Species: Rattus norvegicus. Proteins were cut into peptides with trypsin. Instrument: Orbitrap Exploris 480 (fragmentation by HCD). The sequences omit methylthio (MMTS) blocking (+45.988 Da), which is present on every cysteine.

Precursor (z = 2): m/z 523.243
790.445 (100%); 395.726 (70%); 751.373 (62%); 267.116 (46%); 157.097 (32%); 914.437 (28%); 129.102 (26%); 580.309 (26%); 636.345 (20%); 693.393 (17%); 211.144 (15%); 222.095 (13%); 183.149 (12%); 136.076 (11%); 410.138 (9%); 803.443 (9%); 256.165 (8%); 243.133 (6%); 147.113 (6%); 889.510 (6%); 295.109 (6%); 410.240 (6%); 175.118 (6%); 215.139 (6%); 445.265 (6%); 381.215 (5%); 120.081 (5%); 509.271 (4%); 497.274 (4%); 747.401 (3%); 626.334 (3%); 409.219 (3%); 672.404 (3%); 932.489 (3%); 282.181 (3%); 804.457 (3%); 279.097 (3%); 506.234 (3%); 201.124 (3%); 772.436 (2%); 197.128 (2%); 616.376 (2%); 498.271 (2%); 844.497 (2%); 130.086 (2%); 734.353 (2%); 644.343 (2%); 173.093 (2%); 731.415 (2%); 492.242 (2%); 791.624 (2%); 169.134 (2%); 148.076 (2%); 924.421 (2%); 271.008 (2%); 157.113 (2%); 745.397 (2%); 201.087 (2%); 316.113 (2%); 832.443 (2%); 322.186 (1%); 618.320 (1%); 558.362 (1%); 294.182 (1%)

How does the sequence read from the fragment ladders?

Given a precursor m/z of 523.243 and a charge of 2+, the neutral mass equals 1044.471 Da.

y-ion ladder, read starting at the C-terminus, from H2O plus a proton (19.018):
y1 175.118: +156.100 = R
y2 322.186: +147.068 = F
y3 409.219: +87.033 = S
y5 636.345: +227.126 = a gap (could be A + R, or L/I + N, or Q + V, in either order)
y6 751.373: +115.028 = D
y7 914.437: +163.064 = Y
The gap from the last y ion to the whole peptide (MH+) is 131.04, which corresponds to M

In the b series, reading runs from the N-terminus and begins at a proton (1.007):
b2 295.109: +294.102 = a gap (could be F + M(+15.99), or M + Y, in either order)
b3 410.138: +115.029 = D

From these steps alone: MYD[227.126 Da]SFR.

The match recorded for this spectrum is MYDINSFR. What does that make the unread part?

227.126 Da is IN, whose residues add up to 227.127.
The whole peptide comes to 1044.470 Da, against 1044.471 measured.

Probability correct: 0.99
Peak labels:
120.081: imm(F)
136.076: imm(Y)
175.118: y1
267.116: a2
295.109: b2
322.186: y2
409.219: y3
410.138: b3
506.234: y4-NH3
636.345: y5
734.353: y6-NH3
751.373: y6
914.437: y7
Likely interfering peptide: GVVPLAQSFK [z=2] - y1 147.113, b2 157.097, b3 256.165, y2 294.182, y3 381.215, y4 509.271, y5 580.309, y6 693.393, y7 790.445, y8 889.510